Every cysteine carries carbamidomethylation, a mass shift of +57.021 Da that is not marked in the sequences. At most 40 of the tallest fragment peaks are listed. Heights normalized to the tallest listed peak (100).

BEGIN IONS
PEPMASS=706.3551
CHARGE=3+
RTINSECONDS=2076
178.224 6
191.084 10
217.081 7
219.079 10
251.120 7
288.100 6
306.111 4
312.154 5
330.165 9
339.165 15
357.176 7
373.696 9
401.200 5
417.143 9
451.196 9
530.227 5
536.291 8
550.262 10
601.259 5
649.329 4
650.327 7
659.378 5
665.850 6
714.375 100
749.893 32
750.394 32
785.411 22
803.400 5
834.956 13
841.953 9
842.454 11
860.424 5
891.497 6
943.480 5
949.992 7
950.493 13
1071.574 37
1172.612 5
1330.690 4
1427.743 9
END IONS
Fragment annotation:
191.084: a2
217.081: internal SE
219.079: b2
288.100: b3-H2O
306.111: b3
312.154: internal SEL-H2O
330.165: internal SEL
357.176: internal PGTT
401.200: internal SELA
417.143: b4-H2O
530.227: b5-H2O
536.291: y9²⁺
601.259: b6-H2O
659.378: y5
665.850: y12²⁺
714.375: y13²⁺
749.893: y14²⁺
750.394: y14²⁺ M+1
785.411: y15²⁺
841.953: y16²⁺
842.454: y16²⁺ M+1
949.992: y18²⁺
950.493: y18²⁺ M+1
1071.574: y9
1172.612: y10
1330.690: y12
1427.743: y13
Call: SMSELAAPGTTPSLDEVRQK (confidence 99%)
Chemical formula: C88H149N25O33S
Calculated mass: 2116.0470 Da
Precursor mass error: -1.7 ppm
Explained intensity: 79%
From protein: 35 kDa protein (MSMEG_2695, A0QVU2)
Residues: 173-192
Species: Mycolicibacterium smegmatis

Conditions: The sample derives from Mycolicibacterium smegmatis. The sample: material: cells; genotype: wild type (untagged); time: stationary phase (24 h); medium: Middlebrook 7H9 with 0.2% glycerol and 0.05% Tween 80; extract: anti-FLAG immunoprecipitation eluate. Peptides were generated by digestion with trypsin. Precursors were fragmented using HCD; instrument: Orbitrap Fusion Lumos.